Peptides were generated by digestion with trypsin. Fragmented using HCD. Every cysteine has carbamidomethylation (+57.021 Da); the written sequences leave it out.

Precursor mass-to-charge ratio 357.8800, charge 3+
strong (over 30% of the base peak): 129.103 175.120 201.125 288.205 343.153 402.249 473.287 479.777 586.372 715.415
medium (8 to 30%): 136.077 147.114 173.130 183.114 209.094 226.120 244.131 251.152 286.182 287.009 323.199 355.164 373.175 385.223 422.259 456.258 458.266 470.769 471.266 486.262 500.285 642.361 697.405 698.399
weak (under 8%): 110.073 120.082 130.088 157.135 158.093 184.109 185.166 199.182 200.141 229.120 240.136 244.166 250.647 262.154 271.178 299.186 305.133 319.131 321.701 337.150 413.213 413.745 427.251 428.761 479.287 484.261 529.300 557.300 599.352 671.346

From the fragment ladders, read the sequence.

The precursor, m/z 357.8800 with charge state 3+, has neutral mass 1070.618 Da.

y ladder as read from the C-terminus, with water plus a proton (19.018) as the base:
y1 175.120: +156.102 = R
y2 288.205: +113.085 = L/I
y3 402.249: +114.044 = N
y4 473.287: +71.038 = A
y5 586.372: +113.085 = L/I
y6 715.415: +129.043 = E
Gap from the last y ion to MH+: 356.21 = unidentified residues

We read the b series from the N-terminus, starting from a proton (1.007):
b2 229.120: +228.113 = a gap consistent with D + L/I, or E + V, or M + P
b4 486.262: +257.142 = a gap consistent with E + K, or R + T

Between the cleavages of b 229.120 and y 715.415, by the precursor mass: 128.10 = K

Reading, N- to C-terminus: (228.113 Da)KELANLR (unresolved stretches are given as masses). I and L are not distinguished.

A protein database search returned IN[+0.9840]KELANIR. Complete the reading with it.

The gap of 228.113 is IN[+0.9840], calculated 228.111.
Its calculated mass is 1070.608 Da, and the precursor gives 1070.618.

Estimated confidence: probable, 90%
Peak labels: y_1+ (175.12) | y_2+ (288.21) | y_3+ (402.25) | y_4+ (473.29) | y_5+ (586.37) | y_6+ (715.42) | y_7++ (422.26) | y_8++ (479.78) | b_2+ (229.12) | b_4+ (486.26) | y_1-NH3+ (158.09) | y_2-NH3+ (271.18) | y_3-NH3+ (385.22) | y_4-NH3+ (456.26) | y_6-H2O+ (697.41) | y_7-NH3++ (413.75) | y_8-H2O++ (470.77) | a_2+ (201.13) | a_4+ (458.27) | internal-N[+0.9840]K (244.13) | internal-N[+0.9840]KE-H2O (355.16) | internal-N[+0.9840]KE (373.18)